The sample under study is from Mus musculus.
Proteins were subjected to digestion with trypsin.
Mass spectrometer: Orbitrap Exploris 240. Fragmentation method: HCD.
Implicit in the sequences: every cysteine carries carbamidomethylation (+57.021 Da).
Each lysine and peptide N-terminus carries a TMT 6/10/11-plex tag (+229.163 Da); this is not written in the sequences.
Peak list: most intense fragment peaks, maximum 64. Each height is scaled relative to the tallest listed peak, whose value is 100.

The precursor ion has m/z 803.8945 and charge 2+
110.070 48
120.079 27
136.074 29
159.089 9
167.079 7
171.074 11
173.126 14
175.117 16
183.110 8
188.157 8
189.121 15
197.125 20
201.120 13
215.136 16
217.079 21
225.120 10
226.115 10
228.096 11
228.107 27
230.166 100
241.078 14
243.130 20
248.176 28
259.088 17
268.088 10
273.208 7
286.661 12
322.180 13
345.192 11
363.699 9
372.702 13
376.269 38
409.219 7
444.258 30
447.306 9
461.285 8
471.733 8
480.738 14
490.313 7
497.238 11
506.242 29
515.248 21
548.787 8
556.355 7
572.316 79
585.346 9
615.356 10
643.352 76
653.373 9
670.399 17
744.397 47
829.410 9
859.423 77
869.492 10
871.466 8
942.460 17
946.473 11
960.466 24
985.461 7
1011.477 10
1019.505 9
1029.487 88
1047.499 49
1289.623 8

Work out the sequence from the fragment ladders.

Charge 2+ and m/z 803.8945 put the neutral mass of the precursor at 1605.774 Da.

b series, read from the N-terminus, starting from a proton (1.007):
b1 345.192: +344.185 = D with the terminal +229.16
b2 444.258: +99.066 = V
b3 572.316: +128.058 = Q
b4 643.352: +71.036 = A
b5 744.397: +101.045 = T
b6 859.423: +115.026 = D
b7 960.466: +101.043 = T
b8 1047.499: +87.033 = S
b10 1289.623: +242.124 = a gap that could be E + L/I
From the end of the b ladder to the whole peptide (MH+, less water): 299.15 = a gap that could be L/I + W

Together the steps give DVQATDTS[gap 242.124][gap 299.15], with each open stretch written as its mass.

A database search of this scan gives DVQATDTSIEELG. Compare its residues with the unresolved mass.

IE weighs 242.127, for the gap of 242.124.
ELG weighs 299.148, for the gap of 299.15.
Total: 1605.794 Da calculated, 1605.774 Da from the precursor.

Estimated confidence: 0.99
Assigned peaks:
  189.12 y2+
  230.17 cleaved tag
  345.19 b1+
  444.26 b2+
  572.32 b3+
  615.36 a4+
  643.35 b4+
  744.40 b5+
  859.42 b6+
  942.46 b7-H2O+
  960.47 b7+
  1019.51 a8+
  1029.49 b8-H2O+
  1047.50 b8+
  1289.62 b10+